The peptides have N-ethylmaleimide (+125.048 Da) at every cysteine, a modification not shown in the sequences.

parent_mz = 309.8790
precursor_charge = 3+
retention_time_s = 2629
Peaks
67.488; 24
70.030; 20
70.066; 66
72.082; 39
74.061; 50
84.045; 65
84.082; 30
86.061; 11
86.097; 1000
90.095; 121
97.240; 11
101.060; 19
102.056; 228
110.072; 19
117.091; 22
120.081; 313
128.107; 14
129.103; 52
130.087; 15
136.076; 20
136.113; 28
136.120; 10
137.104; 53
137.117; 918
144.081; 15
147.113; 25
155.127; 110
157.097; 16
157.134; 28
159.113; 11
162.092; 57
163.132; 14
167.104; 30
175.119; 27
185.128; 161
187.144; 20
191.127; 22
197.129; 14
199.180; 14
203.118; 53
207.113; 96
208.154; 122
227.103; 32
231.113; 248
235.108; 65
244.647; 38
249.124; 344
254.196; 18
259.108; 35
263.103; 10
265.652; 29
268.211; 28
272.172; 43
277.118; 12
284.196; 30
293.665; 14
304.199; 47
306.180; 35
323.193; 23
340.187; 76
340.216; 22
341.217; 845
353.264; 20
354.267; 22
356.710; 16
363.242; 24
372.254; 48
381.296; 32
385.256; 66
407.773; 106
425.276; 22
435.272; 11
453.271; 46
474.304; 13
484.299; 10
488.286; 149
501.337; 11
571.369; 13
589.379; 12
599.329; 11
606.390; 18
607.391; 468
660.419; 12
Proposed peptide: LAK[Label:13C(6)15N(2)]PELLK[Label:13C(6)15N(2)]
Reliability: near certain
PTMs: a heavy SILAC label on K3 and a heavy SILAC label on K8 | Calculated mass: 926.6136 Da | Precursor mass error: +1.7 ppm | Share of listed intensity explained: 49% | Cleavages seen: 6 of 7 | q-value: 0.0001 | Measured neutral mass: 926.615 Da | Order taken from the database: P4-E5
Ions assigned: 70.066 immonium P; 84.045 immonium E-H2O; 86.097 immonium L/I; 102.056 immonium E; 137.117 y1-H2O; 155.127 y1; 157.134 a2; 185.128 b2; 268.211 y2; 304.199 y5(2+); 340.187 PEL internal; 372.254 y6(2+); 381.296 y3; 407.773 y7(2+); 453.271 PELL internal; 589.379 y5-H2O; 607.391 y5; 660.419 b6

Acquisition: Sample organism: Drosophila melanogaster. Sample conditions: strain: S2R+; material: cells; silac mix: Hakai knockdown (heavy) vs lacZ control knockdown (light), forward. Protein digestion was performed with trypsin. MS instrument: Q Exactive Plus | fragmentation: HCD.